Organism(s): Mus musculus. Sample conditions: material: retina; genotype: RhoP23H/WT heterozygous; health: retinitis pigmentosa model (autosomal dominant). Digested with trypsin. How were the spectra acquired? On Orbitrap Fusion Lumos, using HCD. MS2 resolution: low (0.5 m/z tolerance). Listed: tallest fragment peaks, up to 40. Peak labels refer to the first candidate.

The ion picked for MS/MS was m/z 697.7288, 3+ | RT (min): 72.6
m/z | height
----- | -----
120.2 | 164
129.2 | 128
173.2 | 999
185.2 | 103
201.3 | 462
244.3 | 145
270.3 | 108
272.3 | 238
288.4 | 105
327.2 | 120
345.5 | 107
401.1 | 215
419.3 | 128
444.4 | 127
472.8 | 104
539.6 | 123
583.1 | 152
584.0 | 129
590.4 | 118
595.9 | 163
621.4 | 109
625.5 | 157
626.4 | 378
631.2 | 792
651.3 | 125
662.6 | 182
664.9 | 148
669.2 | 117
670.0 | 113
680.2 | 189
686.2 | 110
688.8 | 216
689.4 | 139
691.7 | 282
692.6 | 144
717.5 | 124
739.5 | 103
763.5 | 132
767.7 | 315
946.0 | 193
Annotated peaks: [(272.3, "y2 +PR"), (419.3, "y3 +F"), (590.4, "y4 +K[Carbamyl]"), (689.4, "y5 +V"), (767.7, "y13++"), (631.2, "y17+++"), (201.3, "b2 +TV"), (288.4, "b3 +S"), (444.4, "b5 +GV"), (270.3, "b3-H2O"), (173.2, "a2"), (345.5, "y5++ or b4"), (120.2, "imm. F")]
Sequence: TVSGVNGPLVILDHVK[Carbamyl]FPR (90%)
Mods: carbamylation on K16; Precursor mass error: +0.4 ppm; Share of listed intensity explained: 47%; Cleavages seen: 8 of 18; Precursor neutral mass: 2090.165 Da